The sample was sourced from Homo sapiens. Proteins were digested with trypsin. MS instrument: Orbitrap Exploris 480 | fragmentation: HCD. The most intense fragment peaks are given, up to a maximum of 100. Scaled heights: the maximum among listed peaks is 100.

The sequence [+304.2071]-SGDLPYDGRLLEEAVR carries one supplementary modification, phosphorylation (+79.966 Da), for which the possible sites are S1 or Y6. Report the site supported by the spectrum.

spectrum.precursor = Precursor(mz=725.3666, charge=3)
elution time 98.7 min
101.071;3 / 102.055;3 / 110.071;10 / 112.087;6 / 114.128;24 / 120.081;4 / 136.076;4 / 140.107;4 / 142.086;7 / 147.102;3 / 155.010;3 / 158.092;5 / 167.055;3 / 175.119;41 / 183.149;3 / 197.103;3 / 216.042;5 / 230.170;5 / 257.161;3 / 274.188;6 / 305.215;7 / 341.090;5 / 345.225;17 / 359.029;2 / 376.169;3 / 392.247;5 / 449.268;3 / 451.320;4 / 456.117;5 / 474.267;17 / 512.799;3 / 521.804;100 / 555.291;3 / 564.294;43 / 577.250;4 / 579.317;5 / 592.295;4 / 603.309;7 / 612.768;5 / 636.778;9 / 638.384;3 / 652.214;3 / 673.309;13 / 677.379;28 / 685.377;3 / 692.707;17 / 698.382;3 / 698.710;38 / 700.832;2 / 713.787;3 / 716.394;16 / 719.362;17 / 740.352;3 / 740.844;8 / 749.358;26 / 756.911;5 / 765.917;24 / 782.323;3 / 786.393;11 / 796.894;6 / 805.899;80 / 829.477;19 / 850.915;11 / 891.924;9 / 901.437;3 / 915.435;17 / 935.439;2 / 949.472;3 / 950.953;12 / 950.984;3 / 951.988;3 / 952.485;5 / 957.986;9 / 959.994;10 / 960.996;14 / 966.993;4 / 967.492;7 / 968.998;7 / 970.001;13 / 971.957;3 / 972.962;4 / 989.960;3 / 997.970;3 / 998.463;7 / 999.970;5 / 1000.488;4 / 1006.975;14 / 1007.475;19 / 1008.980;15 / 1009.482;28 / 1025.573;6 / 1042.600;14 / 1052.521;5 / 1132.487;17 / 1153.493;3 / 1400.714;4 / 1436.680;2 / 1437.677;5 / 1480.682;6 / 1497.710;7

When tested against b3+ at 564.294, b4+ at 677.379 and y13++ at 805.899, the placement at Y6 holds and the placement at S1 does not. Site: Y6. Peptide: [+304.2071]-SGDLPY[+79.9663]DGRLLEEAVR.

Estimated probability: 99%
Peak identities: y9++ = 521.804, y13++ = 805.899, b3+ = 564.294, y1+ = 175.119, b4+ = 677.379, y12++ = 749.358, y7+ = 829.477, y4+ = 474.267, parent-H3PO4+++ = 692.707, b13++ = 915.435, parent-H2O+++ = 719.362, y3+ = 345.225, b7+ = 1132.487, y6+ = 716.394, y9+ = 1042.600, b9++ = 673.309, b14++ = 950.953, b12++ = 850.915, b11++ = 786.393, y15++ = 891.924, y12-NH3++ = 740.844, y5+ = 603.309, y12+ = 1497.710, whole tag = 305.215, Imm-R-NH3 = 112.087, y13-H2O++ = 796.894, y2+ = 274.188, y9-NH3+ = 1025.573, y12-NH3+ = 1480.682, Imm-Y(ph) = 216.042, b1+ = 392.247, internal PY[+79.9663] = 341.090, y10++ = 579.317, y1-NH3+ = 158.092, internal PY[+79.9663]D = 456.117, b15++ = 1000.488, Imm-Y = 136.076, y9-H2O++ = 512.799, y6-H2O+ = 698.382, y12-H2O++ = 740.352, b2+ = 449.268, y2-NH3+ = 257.161, Imm-E = 102.055, internal PY[+79.9663]DGRL = 782.323, y11++ = 700.832